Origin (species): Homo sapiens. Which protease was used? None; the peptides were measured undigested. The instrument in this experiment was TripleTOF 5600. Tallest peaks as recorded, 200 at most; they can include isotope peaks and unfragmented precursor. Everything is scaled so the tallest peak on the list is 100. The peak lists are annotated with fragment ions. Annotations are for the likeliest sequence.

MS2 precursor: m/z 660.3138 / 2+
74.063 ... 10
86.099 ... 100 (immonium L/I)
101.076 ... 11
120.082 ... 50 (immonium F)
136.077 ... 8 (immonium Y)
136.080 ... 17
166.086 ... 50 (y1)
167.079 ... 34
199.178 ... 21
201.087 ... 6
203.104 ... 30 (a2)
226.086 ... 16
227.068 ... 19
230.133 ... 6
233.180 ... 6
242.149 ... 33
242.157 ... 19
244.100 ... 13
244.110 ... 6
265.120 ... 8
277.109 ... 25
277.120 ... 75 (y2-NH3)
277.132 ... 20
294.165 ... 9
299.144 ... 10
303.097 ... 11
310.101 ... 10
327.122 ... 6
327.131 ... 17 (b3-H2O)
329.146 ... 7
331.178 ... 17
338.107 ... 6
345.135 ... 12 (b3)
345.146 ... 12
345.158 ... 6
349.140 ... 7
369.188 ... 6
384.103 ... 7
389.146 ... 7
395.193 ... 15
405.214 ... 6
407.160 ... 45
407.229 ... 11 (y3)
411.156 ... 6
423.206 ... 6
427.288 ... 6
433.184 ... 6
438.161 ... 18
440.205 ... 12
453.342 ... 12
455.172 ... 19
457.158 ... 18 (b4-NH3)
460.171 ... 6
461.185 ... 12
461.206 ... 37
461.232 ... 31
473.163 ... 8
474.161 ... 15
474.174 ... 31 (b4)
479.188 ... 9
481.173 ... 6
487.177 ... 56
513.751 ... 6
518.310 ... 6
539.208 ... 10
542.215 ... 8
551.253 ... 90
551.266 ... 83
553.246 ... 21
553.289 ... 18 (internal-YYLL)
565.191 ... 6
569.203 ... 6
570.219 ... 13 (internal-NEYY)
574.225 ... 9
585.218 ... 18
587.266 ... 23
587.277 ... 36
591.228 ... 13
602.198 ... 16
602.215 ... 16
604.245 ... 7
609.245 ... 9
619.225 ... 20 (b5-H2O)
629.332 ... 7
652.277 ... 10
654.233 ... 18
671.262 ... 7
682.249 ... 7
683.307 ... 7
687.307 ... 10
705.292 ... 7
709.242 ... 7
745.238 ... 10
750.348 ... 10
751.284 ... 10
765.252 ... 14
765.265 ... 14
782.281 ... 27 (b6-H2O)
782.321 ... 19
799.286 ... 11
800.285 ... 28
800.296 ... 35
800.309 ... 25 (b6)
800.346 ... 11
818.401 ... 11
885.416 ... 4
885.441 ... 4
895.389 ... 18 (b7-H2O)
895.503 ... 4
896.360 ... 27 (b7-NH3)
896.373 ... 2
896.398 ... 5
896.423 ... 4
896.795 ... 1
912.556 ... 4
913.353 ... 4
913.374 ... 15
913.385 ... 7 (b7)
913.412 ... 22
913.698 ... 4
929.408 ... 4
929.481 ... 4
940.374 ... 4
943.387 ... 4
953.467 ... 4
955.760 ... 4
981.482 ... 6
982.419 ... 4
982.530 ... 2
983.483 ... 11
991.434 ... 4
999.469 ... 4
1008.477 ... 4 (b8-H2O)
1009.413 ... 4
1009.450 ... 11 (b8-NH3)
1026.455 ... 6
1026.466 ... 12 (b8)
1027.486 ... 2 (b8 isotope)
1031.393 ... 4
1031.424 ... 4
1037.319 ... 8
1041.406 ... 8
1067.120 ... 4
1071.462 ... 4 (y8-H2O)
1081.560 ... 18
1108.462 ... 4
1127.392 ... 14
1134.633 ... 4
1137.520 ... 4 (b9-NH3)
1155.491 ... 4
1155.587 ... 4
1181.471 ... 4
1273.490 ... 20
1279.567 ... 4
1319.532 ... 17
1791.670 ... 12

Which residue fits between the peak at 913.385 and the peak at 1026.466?
The gap comes to 113.081. The residue that fits is leucine or isoleucine (L/I), residue mass 113.084.

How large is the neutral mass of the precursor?
Computed: 1318.613 Da. Method: (m/z − 1.00728) × 2.

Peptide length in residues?
It contains 10 residues.

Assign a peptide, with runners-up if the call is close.
TENEYYLLQF
Reliability: very strong

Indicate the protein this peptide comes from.
Protein-cysteine N-palmitoyltransferase HHAT (HHAT, Q5VTY9), residues 162 to 171.